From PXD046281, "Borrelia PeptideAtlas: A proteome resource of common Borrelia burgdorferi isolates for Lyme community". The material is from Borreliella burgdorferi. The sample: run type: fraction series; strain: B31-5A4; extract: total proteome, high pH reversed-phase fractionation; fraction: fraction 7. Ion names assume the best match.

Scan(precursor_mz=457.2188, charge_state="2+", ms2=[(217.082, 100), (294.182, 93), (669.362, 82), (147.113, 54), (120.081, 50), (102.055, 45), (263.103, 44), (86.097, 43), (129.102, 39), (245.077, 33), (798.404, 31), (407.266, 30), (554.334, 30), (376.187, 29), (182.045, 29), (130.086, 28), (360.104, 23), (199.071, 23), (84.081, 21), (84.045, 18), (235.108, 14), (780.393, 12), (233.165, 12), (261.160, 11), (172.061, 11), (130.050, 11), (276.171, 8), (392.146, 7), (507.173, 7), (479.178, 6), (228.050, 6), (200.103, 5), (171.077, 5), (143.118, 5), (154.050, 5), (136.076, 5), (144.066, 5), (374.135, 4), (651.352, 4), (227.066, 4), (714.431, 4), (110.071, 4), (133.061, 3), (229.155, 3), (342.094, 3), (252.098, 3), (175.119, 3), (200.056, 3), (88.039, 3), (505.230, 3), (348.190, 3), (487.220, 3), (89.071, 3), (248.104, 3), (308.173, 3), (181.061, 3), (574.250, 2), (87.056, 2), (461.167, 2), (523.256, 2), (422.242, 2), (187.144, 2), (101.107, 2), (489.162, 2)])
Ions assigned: 147.113 [y1]; 294.182 [y2]; 407.266 [y3]; 554.334 [y4]; 669.362 [y5]; 798.404 [y6]; 245.077 [b2]; 360.104 [b3]; 507.173 [b4]; 129.102 [y1-H2O]; 130.086 [y1-NH3]; 276.171 [y2-H2O]; 651.352 [y5-H2O]; 780.393 [y6-H2O]; 227.066 [b2-H2O]; 228.050 [b2-NH3]; 342.094 [b3-H2O]; 489.162 [b4-H2O]; 88.039 [a1]; 217.082 [a2]; 479.178 [a4]; 233.165 [internal FL-CO]; 235.108 [internal DF-CO]; 261.160 [internal FL]; 263.103 [internal DF]; 374.135 [internal EDF-H2O]; 376.187 [internal DFL]; 392.146 [internal EDF]; 505.230 [internal EDFL]; 523.256 [internal DFLF]; 84.045 [immonium E-H2O]; 84.081 [immonium K-NH3]; 86.097 [immonium L/I]; 101.107 [immonium K]; 102.055 [immonium E]; 120.081 [immonium F]
Proposed peptides: {"N[Deamidated]EDFLFK": 0.99}
Modifications: deamidation on N1
Precursor mass error: +0.2 ppm
Cleavages seen: 6 of 6